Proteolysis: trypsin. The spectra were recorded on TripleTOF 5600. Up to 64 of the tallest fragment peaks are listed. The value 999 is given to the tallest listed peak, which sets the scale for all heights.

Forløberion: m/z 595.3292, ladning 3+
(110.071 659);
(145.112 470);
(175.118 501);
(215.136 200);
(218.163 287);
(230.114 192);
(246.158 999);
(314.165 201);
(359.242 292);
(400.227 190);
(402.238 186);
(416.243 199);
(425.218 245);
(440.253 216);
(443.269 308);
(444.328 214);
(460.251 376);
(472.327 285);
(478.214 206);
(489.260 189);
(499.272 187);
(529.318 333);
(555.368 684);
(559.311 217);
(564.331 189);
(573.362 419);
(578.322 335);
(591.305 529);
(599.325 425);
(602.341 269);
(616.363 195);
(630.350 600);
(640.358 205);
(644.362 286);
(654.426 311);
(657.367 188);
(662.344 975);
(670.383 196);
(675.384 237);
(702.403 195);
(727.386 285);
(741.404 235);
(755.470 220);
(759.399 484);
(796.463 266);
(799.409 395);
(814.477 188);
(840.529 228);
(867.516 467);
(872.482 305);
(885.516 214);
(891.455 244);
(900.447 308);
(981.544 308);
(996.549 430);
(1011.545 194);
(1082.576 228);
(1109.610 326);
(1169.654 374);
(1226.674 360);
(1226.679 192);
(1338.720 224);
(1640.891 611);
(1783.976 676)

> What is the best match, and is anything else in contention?
[iTRAQ4plex]-TTVTQIEAYWK[iTRAQ4plex]R - high, 99%

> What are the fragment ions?
y1 (175.118); a1 (218.163); b1 (246.158); b4-H2O (529.318); y3-NH3 (616.363); b5-H2O (657.367); b5 (675.384); y4 (796.463); y6 (996.549); y7 (1109.610); y9 (1338.720)

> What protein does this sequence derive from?
Phosphate-binding protein PstS (DN052_01215, A0A2W1K5F7), residues 324 to 335.

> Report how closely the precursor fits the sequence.
The calculated value is m/z 595.3363, and the resulting error is -12.0 ppm.

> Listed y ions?
y1, y4, y6, y7 and y9.

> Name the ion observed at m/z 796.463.
The peak at m/z 796.463 belongs to y4, i.e. the last 4 residues (YWKR), charge 1+.